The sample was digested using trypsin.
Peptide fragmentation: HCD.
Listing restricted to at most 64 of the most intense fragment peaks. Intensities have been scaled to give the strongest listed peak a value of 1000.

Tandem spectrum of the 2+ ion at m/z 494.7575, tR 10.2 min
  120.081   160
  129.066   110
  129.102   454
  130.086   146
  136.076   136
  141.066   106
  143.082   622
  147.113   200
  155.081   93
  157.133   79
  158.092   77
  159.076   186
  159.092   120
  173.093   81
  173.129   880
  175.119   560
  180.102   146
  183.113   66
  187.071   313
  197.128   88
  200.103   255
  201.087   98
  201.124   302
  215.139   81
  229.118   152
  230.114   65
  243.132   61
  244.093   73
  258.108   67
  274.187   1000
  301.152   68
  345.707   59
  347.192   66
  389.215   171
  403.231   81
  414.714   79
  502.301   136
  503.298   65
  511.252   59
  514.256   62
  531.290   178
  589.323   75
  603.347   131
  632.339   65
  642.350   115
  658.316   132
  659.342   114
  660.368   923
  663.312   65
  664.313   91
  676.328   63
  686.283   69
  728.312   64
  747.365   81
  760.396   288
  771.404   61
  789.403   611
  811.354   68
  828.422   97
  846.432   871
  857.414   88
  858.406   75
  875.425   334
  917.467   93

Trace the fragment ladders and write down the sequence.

Given a precursor m/z of 494.7575 and a charge of 2+, the neutral mass equals 987.500 Da.

y series read C-terminus first; origin at water plus a proton (19.018):
y1 175.119: +156.101 = R
y2 274.187: +99.068 = V
y3 389.215: +115.028 = D
y4 502.301: +113.086 = L/I
y5 603.347: +101.046 = T
y6 660.368: +57.021 = G
y7 789.403: +129.035 = E
y8 846.432: +57.029 = G
y9 917.467: +71.035 = A
Difference between MH+ and the last y ion: 71.04 = A

b ladder from the N-terminus, baseline proton = 1.007:
b2 143.082: +142.075 = maybe A + A
b3 200.103: +57.021 = G

The spectrum is assigned to AAGEGTLDVR, calculated mass 987.499 Da. The ladders do not distinguish L from I.

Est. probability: 99%
Fragment assignments:
175.119  y1
274.187  y2
389.215  y3
502.301  y4
603.347  y5
660.368  y6
789.403  y7
846.432  y8
917.467  y9
143.082  b2
200.103  b3
158.092  y1-NH3
771.404  y7-H2O
828.422  y8-H2O
414.714  y8-H2O++
129.066  int AG
141.066  int GT-H2O
159.076  int GT
187.071  int GE
197.128  int TL-H2O
201.124  int LD-CO
215.139  int TL
229.118  int LD
244.093  int GEG
258.108  int AGE